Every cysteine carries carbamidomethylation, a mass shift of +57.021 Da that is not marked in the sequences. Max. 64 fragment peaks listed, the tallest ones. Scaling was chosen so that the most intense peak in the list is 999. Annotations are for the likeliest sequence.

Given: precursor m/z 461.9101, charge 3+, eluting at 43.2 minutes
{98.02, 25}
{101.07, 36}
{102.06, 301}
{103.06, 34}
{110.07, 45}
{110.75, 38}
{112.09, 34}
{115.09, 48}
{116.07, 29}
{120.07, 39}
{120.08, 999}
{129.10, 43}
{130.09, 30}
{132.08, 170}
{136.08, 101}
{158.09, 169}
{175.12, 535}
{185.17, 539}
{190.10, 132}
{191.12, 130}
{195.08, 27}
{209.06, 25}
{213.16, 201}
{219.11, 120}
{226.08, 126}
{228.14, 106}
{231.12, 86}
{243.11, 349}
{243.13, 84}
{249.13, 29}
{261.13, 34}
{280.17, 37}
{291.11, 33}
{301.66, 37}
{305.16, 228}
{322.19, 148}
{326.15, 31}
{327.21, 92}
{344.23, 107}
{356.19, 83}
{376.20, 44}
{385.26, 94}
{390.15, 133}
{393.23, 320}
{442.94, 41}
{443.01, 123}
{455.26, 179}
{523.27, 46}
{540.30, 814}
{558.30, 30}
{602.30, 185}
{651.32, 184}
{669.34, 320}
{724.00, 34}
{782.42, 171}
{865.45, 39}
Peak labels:
  101.07 immonium Q
  102.06 immonium E
  112.09 immonium R-NH3
  120.08 immonium F
  158.09 y1-NH3
  175.12 y1
  185.17 a2
  191.12 int FA-CO
  213.16 b2
  219.11 int FA
  228.14 int IN
  243.11 int NQ
  243.13 int LE
  261.13 int M(ox)L
  305.16 y2-NH3
  322.19 y2
  327.21 b3
  356.19 int INQ
  376.20 y3-NH3
  390.15 int NQM(ox)
  393.23 y3
  455.26 b4
  523.27 y4-NH3
  540.30 y4
  602.30 b5
  651.32 y5-H2O
  669.34 y5
  782.42 y6
Proposed sequence: VINQM(ox)LEFAFR - 0.99
Mods: oxidation on M5
Molecular formula: C63H98N16O17S
Error: +4.9 ppm
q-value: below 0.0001
Precursor neutral mass: 1382.708 Da
Order not fixed by the main ion series: V1-I2

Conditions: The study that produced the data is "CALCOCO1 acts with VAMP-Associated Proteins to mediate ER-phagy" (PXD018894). The sample was sourced from Homo sapiens. Conditions of this sample: strain: Flp-In T-REx HEK293; material: cell lysate; genotype: stable expression of EGFP-CALCOCO1; treatment: bait: EGFP-CALCOCO1; extract: GFP immunoprecipitate. Cleaved with trypsin. Acquisition details: instrument Q Exactive, fragmentation HCD.